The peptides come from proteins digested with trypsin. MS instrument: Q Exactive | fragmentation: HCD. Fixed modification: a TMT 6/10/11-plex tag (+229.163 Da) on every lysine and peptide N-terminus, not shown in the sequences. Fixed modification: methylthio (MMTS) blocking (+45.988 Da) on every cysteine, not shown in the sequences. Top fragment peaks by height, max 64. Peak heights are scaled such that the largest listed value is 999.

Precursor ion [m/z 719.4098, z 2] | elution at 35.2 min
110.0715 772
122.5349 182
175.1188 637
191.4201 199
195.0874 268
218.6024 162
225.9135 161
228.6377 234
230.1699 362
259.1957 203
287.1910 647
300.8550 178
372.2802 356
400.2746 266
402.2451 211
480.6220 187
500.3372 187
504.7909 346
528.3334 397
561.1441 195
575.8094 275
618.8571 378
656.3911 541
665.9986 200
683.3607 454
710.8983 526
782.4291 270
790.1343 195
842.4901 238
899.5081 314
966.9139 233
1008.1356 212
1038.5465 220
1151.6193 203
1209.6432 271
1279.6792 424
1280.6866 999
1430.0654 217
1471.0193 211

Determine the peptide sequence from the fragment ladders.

The precursor's neutral mass is 1436.805 Da, given m/z 719.4098 and charge 2+.

y ions, from the C-terminus, starting at water plus a proton (19.018):
y1 175.1188: +156.1010 = R
y(n) 402.2451: +227.1263 = a gap that could be A + R, or L/I + N, or Q + V
y(n) 683.3607: +281.1156 = a stretch of undetermined residues
y(n) 782.4291: +99.0684 = V
y(n) 1038.5465: +256.1174 = tentatively Q + Q
y(n) 1151.6193: +113.0728 = L/I
From the end of the y ladder to the whole peptide (MH+): 286.19 = G with the terminal +229.16

The b ladder begins at 1.007 (a proton) and is read from the N-terminus:
b1 287.1910: +286.1837 = G with the terminal +229.16
b2 400.2746: +113.0836 = L/I
b3 528.3334: +128.0588 = Q
b4 656.3911: +128.0577 = Q
b(n) 842.4901: +186.0990 = a gap that could be W, or S + V
b(n) 899.5081: +57.0180 = G

Between the cleavages of b 842.4901 and y 683.3607, by the precursor mass: 87.03 = S
Between the cleavages of b 899.5081 and y 402.2451, by the precursor mass: 137.07 = H

That gives GLQQVSGH[227.1263 Da]R; these steps do not settle the rest. Any L could be I.

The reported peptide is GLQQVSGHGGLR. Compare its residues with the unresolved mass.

GGL accounts for the 227.1263 gap (calc. 227.127).
Its calculated mass is 1436.805 Da, and the precursor gives 1436.805.

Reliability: 0.99
Peak annotations:
y1 175.1188
y4 402.2451
y7 683.3607
y8 782.4291
y10 1038.5465
y11 1151.6193
b1 287.1910
b2 400.2746
b3 528.3334
b4 656.3911
b6 842.4901
b7 899.5081
b10 2+ 575.8094
a1 259.1957
a2 372.2802
a3 500.3372
prec-NH3 2+ 710.8983
GH internal 195.0874
H immonium 110.0715
tag ion 230.1699